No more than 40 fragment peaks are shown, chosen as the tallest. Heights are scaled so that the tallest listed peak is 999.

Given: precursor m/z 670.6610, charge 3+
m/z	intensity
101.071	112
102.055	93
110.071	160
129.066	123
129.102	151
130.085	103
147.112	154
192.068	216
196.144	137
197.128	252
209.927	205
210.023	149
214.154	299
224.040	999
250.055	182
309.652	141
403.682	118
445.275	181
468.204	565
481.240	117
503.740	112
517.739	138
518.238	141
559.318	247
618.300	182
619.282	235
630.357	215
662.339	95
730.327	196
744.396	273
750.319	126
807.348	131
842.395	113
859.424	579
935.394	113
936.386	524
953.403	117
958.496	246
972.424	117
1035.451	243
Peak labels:
101.071: a1
102.055: Imm-E
110.071: Imm-H
129.102: y1-H2O
130.085: y1-NH3
147.112: y1
214.154: a2
309.652: b5-H2O^2+
403.682: b7-H2O^2+
445.275: y4
468.204: b8-H2O^2+
481.240: b4-H2O
517.739: b9-H2O^2+
518.238: b9-H2O^2+ isotope
559.318: y5
618.300: b5-H2O
619.282: b5-NH3
630.357: y6
744.396: y7
750.319: b6-NH3
807.348: b7-NH3
842.395: y8-NH3
859.424: y8
935.394: b8-H2O
936.386: b8-NH3
953.403: b8
958.496: y9
1035.451: b9-NH3
First choice: QIEQHMGEVVDNANGQLK 90%
Elemental formula: C83H136N26O30S; Calculated mass: 2008.9636 Da; Mass error: -1.2 ppm; Intensity explained: 68%

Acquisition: The proteins underwent trypsin digestion. Source instrument: Q Exactive HF.